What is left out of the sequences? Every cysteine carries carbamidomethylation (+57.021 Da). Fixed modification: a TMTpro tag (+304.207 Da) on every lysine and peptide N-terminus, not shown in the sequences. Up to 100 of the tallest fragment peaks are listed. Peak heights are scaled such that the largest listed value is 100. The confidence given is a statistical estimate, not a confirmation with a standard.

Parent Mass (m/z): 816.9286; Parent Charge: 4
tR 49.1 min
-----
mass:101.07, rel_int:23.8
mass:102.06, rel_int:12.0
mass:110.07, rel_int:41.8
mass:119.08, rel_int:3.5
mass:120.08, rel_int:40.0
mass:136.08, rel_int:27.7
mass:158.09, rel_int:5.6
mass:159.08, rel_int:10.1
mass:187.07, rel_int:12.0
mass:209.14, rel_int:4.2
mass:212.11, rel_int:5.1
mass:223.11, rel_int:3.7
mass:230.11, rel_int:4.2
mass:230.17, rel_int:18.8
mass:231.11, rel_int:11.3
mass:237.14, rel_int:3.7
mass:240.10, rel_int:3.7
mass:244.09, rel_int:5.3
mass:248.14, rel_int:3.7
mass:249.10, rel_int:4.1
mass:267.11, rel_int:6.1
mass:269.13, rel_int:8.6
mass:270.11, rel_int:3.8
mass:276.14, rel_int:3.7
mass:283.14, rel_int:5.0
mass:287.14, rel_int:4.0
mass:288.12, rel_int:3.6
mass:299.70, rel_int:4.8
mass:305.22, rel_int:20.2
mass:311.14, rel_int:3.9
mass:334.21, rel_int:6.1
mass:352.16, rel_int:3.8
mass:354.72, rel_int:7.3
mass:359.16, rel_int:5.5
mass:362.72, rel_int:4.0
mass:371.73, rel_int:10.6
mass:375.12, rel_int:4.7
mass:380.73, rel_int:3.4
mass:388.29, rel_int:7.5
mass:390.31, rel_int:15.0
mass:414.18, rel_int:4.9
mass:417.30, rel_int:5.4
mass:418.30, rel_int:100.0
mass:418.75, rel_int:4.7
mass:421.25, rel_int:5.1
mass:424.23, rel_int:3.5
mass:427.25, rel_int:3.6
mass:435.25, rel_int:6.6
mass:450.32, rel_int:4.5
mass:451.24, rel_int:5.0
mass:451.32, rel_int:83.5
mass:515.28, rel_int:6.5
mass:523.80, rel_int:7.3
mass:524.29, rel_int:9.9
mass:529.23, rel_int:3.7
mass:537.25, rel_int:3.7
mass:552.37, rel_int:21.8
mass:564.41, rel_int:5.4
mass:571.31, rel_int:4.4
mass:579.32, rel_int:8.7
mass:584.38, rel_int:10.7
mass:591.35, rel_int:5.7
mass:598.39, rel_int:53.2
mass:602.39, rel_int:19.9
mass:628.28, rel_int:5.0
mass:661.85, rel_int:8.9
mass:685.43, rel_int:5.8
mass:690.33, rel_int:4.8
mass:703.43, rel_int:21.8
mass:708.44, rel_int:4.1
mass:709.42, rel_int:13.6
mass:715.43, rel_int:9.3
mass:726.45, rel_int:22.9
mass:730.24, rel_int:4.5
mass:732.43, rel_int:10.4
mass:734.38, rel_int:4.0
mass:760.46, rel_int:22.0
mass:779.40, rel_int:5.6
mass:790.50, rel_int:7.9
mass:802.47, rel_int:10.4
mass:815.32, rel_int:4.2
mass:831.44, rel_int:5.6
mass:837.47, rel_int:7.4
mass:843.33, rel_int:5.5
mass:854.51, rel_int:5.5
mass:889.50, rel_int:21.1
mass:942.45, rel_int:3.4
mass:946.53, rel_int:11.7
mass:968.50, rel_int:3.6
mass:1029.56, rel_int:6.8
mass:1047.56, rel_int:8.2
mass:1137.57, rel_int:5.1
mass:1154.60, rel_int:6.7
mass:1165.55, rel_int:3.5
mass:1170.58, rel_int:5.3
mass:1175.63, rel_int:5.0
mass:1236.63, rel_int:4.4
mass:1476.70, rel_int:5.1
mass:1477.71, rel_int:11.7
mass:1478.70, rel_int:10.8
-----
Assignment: LPSTGEGTQFYLFEHVDNAQQFK, 0.99
PTMs: only the fixed ones; Formula: C137[13C]14H224N32[15N]4O44; Theoretical neutral mass: 3263.6748 Da; Matched intensity: 67%; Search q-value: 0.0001; Neutral mass: 3263.685 Da
Peak labels:
m/z 101.07: Q immonium
m/z 102.06: E immonium
m/z 110.07: H immonium
m/z 120.08: F immonium
m/z 136.08: Y immonium
m/z 159.08: int TG
m/z 187.07: int GE
m/z 209.14: int HV-CO
m/z 212.11: int TQ-H2O
m/z 230.11: int TQ
m/z 237.14: int HV
m/z 244.09: int GEG
m/z 248.14: int QF-CO
m/z 249.10: int EH-H2O
m/z 267.11: int EH
m/z 269.13: int GTQ-H2O
m/z 270.11: int TGE-H2O
m/z 276.14: int QF
m/z 283.14: int FY-CO
m/z 287.14: int GTQ
m/z 288.12: int TGE
m/z 299.70: y(2)²⁺
m/z 305.22: tag ion
m/z 311.14: int FY
m/z 352.16: int HVD
m/z 390.31: a(1)
m/z 414.18: int FEH
m/z 418.30: b(1)
m/z 451.32: y(1)
m/z 529.23: int PSTGEG
m/z 584.38: b(3)-H2O
m/z 598.39: y(2)
m/z 602.39: b(3)
m/z 685.43: b(4)-H2O
m/z 703.43: b(4)
m/z 708.44: y(3)-H2O
m/z 709.42: y(3)-NH3
m/z 726.45: y(3)
m/z 760.46: b(5)
m/z 837.47: y(4)-NH3
m/z 854.51: y(4)
m/z 889.50: b(6)
m/z 946.53: b(7)
m/z 1029.56: b(8)-H2O
m/z 1047.56: b(8)
m/z 1170.58: b(18)²⁺
m/z 1175.63: b(9)

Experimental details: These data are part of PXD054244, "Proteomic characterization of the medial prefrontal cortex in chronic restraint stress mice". The sample comes from Mus musculus. Sample details: material: medial prefrontal cortex. Protein digestion was performed with trypsin. Instrument for these spectra: Orbitrap Fusion Lumos.